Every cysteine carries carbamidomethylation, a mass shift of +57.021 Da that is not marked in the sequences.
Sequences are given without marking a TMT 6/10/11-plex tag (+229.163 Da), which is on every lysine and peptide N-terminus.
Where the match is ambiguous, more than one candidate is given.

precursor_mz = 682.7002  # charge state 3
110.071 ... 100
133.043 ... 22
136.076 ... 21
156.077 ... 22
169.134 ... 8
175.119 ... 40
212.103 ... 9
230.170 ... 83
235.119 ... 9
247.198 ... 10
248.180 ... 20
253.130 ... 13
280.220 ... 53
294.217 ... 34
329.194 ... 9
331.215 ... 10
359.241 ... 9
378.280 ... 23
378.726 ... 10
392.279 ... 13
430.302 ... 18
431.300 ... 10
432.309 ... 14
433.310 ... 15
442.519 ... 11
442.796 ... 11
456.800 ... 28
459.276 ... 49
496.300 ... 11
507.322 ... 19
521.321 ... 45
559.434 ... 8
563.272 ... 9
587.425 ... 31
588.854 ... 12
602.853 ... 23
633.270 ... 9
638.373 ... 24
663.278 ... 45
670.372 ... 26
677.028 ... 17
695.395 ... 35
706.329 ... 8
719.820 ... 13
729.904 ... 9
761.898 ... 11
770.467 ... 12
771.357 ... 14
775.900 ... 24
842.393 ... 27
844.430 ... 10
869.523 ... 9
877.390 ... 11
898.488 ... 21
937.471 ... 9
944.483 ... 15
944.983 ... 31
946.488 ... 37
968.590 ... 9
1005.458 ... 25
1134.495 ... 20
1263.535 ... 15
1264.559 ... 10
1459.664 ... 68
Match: KPVEEYAN[+0.9840]CHLAR [0.99]
Modifications: deamidation on N8
Elemental formula: C84[13C]8H146N22[15N]2O26S
Error: +0.9 ppm
Matched intensity: 51%
Bond coverage: 9 of 12
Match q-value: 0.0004
Protein: Serotransferrin (TF, P02787)
Residues: 588-600
Organism: Homo sapiens
What each peak is: 175.12 y1+ +R; 359.24 y3+ +LA; 496.30 y4+ +H; 771.36 y6+ +N[+0.9840]C; 842.39 y7+ +A; 1005.46 y8+ +Y; 1134.50 y9+ +E; 1263.54 y10+ +E; 1459.66 y12+ +PV; 587.43 b1+ +K; 294.22 b1++; 392.28 b3++ +PV; 456.80 b4++ +E; 521.32 b5++ +E; 602.85 b6++ +Y; 638.37 b7++ +A; 775.90 b9++ +N[+0.9840]C; 844.43 b10++ +H; 559.43 a1+; 677.03 parent-NH3+++; 110.07 imm. H; 133.04 imm. C(cam); 136.08 imm. Y; 230.17 tag ion

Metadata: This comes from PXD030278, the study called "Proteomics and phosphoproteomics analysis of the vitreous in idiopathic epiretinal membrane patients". The sample originates from Homo sapiens. Sample conditions: material: vitreous humor. Proteolytic enzyme: trypsin. Acquisition details: instrument Orbitrap Exploris 480, fragmentation HCD.